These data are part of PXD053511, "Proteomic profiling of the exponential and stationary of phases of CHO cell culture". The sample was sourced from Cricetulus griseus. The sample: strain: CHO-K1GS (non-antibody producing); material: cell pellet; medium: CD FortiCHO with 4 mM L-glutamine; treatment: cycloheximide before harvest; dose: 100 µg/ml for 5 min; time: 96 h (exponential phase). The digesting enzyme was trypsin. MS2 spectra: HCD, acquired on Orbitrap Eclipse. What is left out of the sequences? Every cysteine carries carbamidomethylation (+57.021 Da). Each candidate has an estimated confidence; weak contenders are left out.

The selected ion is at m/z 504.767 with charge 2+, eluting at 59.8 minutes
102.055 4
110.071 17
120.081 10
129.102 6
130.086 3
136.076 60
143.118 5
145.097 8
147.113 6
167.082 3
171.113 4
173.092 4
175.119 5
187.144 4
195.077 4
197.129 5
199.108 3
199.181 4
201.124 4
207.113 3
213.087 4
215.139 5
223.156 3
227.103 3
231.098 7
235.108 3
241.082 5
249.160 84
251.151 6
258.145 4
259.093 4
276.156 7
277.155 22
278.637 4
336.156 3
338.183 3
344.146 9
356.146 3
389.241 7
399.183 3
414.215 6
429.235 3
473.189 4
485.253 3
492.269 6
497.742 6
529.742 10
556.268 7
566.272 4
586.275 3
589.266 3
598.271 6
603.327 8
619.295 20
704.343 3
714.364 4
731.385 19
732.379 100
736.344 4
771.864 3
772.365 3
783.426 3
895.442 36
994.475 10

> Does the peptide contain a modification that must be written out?
No, nothing to report.

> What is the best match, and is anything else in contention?
* LYLDDLEK, 99%

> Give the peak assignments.
mz,ion
102.055,Imm-E
129.102,y1-H2O
130.086,y1-NH3
136.076,Imm-Y
147.113,y1
249.160,a2
258.145,y2-H2O
276.156,y2
277.155,b2
344.146,int. LDD
389.241,y3
473.189,int. DDLE
619.295,y5
714.364,y6-H2O
732.379,y6
895.442,y7

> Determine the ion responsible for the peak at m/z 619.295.
m/z 619.295: y5, the last 5 residues (DDLEK), charge 1+.

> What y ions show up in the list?
y1, y2, y3, y5, y6 and y7.